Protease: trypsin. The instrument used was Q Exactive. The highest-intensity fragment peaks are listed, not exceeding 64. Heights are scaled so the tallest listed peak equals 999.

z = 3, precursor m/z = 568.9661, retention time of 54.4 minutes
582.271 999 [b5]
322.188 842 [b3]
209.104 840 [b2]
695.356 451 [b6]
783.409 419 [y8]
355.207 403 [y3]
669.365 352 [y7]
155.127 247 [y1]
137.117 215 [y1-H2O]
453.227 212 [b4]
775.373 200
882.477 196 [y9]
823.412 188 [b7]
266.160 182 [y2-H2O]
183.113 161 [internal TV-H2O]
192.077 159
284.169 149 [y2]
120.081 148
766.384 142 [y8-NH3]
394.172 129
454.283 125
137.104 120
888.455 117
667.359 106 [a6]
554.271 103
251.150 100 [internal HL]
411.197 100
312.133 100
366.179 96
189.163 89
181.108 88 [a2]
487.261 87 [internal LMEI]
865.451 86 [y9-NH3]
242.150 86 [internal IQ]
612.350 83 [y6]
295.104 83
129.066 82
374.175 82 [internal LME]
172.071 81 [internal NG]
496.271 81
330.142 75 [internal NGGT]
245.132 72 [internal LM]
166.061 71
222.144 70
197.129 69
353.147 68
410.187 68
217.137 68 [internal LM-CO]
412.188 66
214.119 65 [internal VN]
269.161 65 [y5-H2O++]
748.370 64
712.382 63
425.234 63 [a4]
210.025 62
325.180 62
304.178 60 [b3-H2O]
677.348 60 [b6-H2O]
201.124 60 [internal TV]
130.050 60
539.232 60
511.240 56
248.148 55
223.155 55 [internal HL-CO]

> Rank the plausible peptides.
AHLMEIQVNGGTVAEK[Label:13C(6)15N(2)]
Reliability: very high

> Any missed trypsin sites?
None.

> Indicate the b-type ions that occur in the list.
b2, b3, b4, b5, b6 and b7.

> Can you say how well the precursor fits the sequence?
Since the calculated m/z is 568.9658, the error works out to +0.5 ppm.